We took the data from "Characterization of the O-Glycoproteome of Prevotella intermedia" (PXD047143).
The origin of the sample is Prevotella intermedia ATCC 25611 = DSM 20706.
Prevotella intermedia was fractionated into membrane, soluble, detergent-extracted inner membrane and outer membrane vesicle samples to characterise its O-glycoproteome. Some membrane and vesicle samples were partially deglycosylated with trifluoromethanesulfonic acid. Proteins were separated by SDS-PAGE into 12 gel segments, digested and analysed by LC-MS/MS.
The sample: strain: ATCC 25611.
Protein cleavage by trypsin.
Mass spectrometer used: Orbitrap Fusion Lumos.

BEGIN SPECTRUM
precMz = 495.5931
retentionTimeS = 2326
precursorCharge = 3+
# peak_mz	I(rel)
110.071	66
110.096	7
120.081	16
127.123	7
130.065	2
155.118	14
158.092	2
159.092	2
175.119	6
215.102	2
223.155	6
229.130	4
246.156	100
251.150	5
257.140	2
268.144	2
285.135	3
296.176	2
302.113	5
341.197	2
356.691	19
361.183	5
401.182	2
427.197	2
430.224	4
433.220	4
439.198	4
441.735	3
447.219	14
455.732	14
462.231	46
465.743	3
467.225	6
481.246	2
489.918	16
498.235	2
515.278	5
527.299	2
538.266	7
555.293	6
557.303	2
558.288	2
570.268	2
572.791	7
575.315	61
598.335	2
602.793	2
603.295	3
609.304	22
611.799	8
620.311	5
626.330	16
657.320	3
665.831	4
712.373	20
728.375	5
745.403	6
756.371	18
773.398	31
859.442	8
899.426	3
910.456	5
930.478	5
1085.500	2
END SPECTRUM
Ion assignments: 175.119 = y1 +R, 246.156 = y2 +A, 361.183 = y3 +D, 462.231 = y4 +T, 575.315 = y5 +I, 712.373 = y6 +H, 356.691 = y6^2, 859.442 = y7 +F, 430.224 = y7^2, 930.478 = y8 +A, 465.743 = y8^2, 515.278 = y9^2 +V, 572.791 = y10^2 +D, 665.831 = y11^2 +W, 155.118 = b1 +[Delta:H(2)C(2)]-K, 341.197 = b2 +W, 555.293 = b4 +DV, 626.330 = b5 +A, 773.398 = b6 +F, 910.456 = b7 +H, 455.732 = b7^2, 620.311 = b10^2 +ITD, 158.092 = y1-17, 229.130 = y2-17, 557.303 = y5-18, 558.288 = y5-17, 657.320 = y11-17^2, 439.198 = b3-17, 538.266 = b4-17, 609.304 = b5-17, 756.371 = b6-17, 447.219 = b7-17^2, 611.799 = b10-17^2, 127.123 = a1, 527.299 = a4, 598.335 = a5, 745.403 = a6, 489.918 = p-17^3, 215.102 = DV internal, 223.155 = HI-28 internal, 251.150 = HI internal, 257.140 = FH-28 internal, 285.135 = FH internal, 302.113 = WD internal, 401.182 = WDV internal, 467.225 = HITD internal, 110.071 = immonium H, 120.081 = immonium F, 159.092 = immonium W
Ranked matches:
#1 [Delta:H(2)C(2)]-KWDVAFHITDAR (prob. 90%)
PTMs: an acetaldehyde adduct on the N-terminus | Calculated mass: 1483.7572 Da | Precursor error: +0.2 ppm | Backbone bonds with an ion: 11 of 11 | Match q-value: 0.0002 | Organism: Prevotella intermedia | Neutral mass: 1483.757 Da